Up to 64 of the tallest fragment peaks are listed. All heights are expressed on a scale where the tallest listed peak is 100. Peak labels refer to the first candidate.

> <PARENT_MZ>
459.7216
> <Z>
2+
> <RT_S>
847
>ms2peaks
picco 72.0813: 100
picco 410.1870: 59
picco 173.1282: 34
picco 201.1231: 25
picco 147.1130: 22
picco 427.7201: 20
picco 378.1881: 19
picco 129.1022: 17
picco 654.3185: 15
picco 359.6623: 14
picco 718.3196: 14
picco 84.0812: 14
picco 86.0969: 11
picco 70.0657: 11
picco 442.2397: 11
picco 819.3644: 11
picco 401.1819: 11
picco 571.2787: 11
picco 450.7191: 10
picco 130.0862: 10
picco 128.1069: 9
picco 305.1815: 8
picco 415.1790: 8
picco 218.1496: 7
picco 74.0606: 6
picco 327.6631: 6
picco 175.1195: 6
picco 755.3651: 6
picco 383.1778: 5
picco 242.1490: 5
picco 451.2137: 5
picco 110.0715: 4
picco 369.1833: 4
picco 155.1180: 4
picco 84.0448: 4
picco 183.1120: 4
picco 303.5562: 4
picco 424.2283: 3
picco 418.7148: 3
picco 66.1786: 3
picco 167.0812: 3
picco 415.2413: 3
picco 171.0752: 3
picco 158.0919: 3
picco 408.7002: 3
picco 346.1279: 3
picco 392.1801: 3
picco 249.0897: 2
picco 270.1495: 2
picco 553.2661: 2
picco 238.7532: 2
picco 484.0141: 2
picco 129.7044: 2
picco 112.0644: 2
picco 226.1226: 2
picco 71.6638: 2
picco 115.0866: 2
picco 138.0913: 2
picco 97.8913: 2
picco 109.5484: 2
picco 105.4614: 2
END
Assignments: 147.1130 y(1), 218.1496 y(2), 305.1815 y(3), 442.2397 y(4), 571.2787 y(5), 718.3196 y(6), 359.6623 y(6)++, 819.3644 y(7), 410.1870 y(7)++, 201.1231 b(2), 129.1022 y(1)-H2O, 130.0862 y(1)-NH3, 424.2283 y(4)-H2O, 553.2661 y(5)-H2O, 654.3185 y(6)-CH4SO, 327.6631 y(6)-CH4SO++, 755.3651 y(7)-CH4SO, 378.1881 y(7)-CH4SO++, 401.1819 y(7)-H2O++, 183.1120 b(2)-H2O, 173.1282 a(2), 427.7201 precursor-CH4SO++, 450.7191 precursor-H2O++, 249.0897 internal-TM[+15.9949], 72.0813 immonium V, 74.0606 immonium T, 84.0448 immonium E-H2O, 84.0812 immonium K-NH3, 110.0715 immonium H
Top hit: VTM[+15.9949]EHSAK
ID confidence: 0.99
Modified residues: oxidation on M3 | Error: +1.1 ppm | Intensity explained: 79% | Source protein: Succinyl-CoA:3-ketoacid-coenzyme A transferase (OXCT1, A0A3Q1LIX4) | Protein positions: 439-446 | Cleavage: one end was not made by the enzyme | Order not shown by the fragments: none

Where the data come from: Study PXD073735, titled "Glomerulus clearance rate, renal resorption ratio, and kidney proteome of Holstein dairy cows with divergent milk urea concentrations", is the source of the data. Taxon: Bos taurus. Proteins were cut into peptides with trypsin. Acquisition was done on Q Exactive HF.